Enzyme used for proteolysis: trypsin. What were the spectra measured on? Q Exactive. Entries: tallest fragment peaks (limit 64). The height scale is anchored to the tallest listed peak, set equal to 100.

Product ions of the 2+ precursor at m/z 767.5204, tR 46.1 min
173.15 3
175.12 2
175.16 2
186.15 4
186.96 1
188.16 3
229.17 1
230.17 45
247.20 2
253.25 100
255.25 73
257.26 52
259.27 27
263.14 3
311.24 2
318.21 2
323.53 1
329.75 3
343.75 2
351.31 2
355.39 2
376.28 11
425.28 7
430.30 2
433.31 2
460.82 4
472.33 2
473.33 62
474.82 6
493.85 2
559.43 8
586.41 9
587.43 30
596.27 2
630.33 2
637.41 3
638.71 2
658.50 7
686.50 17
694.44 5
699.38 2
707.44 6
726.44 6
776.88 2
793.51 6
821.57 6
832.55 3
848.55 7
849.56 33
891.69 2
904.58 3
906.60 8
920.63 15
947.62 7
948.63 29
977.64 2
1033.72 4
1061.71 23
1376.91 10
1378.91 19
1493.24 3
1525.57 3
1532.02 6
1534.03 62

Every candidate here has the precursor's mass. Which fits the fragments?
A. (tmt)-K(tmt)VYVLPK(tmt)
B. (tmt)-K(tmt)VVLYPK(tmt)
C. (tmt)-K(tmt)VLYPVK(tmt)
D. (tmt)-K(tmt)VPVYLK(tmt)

A = (tmt)-K(tmt)VYVLPK(tmt).

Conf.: 99%
Ions assigned: 230.17 = tag ion, 376.28 = y1, 473.33 = y2, 474.82 = b4++, 559.43 = a1, 586.41 = y3, 587.43 = b1, 658.50 = a2, 686.50 = b2, 821.57 = a3, 848.55 = y5, 849.56 = b3, 920.63 = a4, 948.63 = b4, 1033.72 = a5, 1061.71 = b5, 1534.03 = precursor